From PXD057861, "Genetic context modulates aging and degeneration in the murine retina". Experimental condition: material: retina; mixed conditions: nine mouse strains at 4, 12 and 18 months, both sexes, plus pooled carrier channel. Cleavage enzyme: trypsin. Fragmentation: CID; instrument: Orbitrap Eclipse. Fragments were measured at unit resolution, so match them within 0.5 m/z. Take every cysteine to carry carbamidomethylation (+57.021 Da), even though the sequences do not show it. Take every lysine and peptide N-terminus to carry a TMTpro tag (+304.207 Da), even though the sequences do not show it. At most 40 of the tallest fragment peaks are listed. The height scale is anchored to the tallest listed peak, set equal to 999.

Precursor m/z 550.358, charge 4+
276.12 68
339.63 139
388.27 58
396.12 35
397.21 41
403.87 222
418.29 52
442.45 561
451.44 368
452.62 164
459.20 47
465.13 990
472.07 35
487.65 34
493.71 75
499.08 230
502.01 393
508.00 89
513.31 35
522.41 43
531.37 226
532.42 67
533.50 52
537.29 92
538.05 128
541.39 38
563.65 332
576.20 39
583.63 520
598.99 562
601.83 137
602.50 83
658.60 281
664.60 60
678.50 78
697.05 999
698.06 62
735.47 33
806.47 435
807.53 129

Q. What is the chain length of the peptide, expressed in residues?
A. The peptide has 11 residues.

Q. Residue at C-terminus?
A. Residue: lysine (K).

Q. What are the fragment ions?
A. 451.44 = y1; 442.45 = y2^2+; 499.08 = y3^2+; 563.65 = y4^2+; 598.99 = y5^2+; 697.05 = y7^2+; 465.13 = y7^3+; 508.00 = y8^3+; 418.29 = b1; 531.37 = b2; 678.50 = b3; 806.47 = b4; 403.87 = b4^2+; 502.01 = b6^2+; 537.29 = b7^2+; 601.83 = b8^2+; 658.60 = b9^2+; 513.31 = b2-H2O; 532.42 = b2 M+1; 807.53 = b4 M+1

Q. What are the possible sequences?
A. LLFQPVAELKK (prob. 99%)

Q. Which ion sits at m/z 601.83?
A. The peak at m/z 601.83 is b8^2+: the first 8 residues (LLFQPVAE), charge 2+.